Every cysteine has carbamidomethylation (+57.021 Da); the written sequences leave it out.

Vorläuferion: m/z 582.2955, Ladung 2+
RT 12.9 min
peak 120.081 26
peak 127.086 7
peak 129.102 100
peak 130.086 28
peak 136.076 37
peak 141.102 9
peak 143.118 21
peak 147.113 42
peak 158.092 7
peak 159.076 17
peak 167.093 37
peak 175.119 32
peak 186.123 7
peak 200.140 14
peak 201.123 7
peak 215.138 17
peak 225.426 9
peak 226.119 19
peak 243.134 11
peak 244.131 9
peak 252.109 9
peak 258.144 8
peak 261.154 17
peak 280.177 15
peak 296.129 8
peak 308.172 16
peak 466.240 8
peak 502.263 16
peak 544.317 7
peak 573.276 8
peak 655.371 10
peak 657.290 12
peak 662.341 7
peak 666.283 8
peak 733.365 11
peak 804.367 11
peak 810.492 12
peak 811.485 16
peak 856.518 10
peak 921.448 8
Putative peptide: IENHYFVNK (0.99)
PTMs: none; Calculated monoisotopic mass: 1162.5771 Da; Precursor error: -0.6 ppm; Measured neutral mass: 1162.576 Da
Fragment annotation:
peak 120.081 26 "imm F"
peak 127.086 7 "?"
peak 129.102 100 "y1-H2O"
peak 130.086 28 "y1-NH3"
peak 136.076 37 "imm Y"
peak 141.102 9 "?"
peak 143.118 21 "?"
peak 147.113 42 "y1"
peak 158.092 7 "?"
peak 159.076 17 "?"
peak 167.093 37 "?"
peak 175.119 32 "?"
peak 186.123 7 "?"
peak 200.140 14 "?"
peak 201.123 7 "?"
peak 215.138 17 "a2"
peak 225.426 9 "?"
peak 226.119 19 "?"
peak 243.134 11 "b2"
peak 244.131 9 "y2-NH3"
peak 252.109 9 "?"
peak 258.144 8 "?"
peak 261.154 17 "y2"
peak 280.177 15 "?"
peak 296.129 8 "?"
peak 308.172 16 "?"
peak 466.240 8 "?"
peak 502.263 16 "?"
peak 544.317 7 "?"
peak 573.276 8 "?"
peak 655.371 10 "?"
peak 657.290 12 "b5"
peak 662.341 7 "?"
peak 666.283 8 "?"
peak 733.365 11 "?"
peak 804.367 11 "b6"
peak 810.492 12 "?"
peak 811.485 16 "?"
peak 856.518 10 "?"
peak 921.448 8 "y7"

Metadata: Source species: Arabidopsis thaliana. Recorded for this sample: material: anthers; time: flower stage 12-15; extract: immunoprecipitate. Protein digestion was performed with trypsin. Which instrument and fragmentation? LTQ and HCD.